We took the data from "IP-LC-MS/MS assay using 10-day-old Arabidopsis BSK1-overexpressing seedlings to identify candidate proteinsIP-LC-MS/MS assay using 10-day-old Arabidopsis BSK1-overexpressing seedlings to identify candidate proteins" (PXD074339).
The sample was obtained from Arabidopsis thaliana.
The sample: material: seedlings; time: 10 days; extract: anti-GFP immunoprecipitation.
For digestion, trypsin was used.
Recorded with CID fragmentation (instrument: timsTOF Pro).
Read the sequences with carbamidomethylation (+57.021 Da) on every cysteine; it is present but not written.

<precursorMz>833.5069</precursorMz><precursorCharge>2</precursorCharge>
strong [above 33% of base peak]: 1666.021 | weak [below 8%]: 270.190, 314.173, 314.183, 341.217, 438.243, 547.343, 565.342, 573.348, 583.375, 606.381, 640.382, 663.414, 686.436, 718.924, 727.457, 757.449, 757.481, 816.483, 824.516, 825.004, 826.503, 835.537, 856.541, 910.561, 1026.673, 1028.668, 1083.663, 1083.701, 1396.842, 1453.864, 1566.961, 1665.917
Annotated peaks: 573.348 [y5], 686.436 [y6 +L], 856.541 [y8 +VA], 1083.663 [y11 +GGL], 606.381 [y12^2 +K], 663.414 [y13^2 +N], 1396.842 [y14 +A], 1453.864 [y15 +G], 1566.961 [y16 +I], 341.217 [b4], 640.382 [b7 +NKG], 547.343 [b12^2], 718.924 [y15-NH3^2], 438.243 [b5-NH3], 565.342 [b6-H2O], 824.516 [precursor-H2O^2], 825.004 [precursor-NH3^2], 1666.021 [precursor], 314.183 [int(ANK)]
Proposed peptide: VIGANKGGLVALVEGLR (99%)
PTMs: none
Precursor mass error: +3.3 ppm
Explained intensity: 88%
Backbone bonds with an ion: 10 of 16
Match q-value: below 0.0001
Observed mass: 1664.999 Da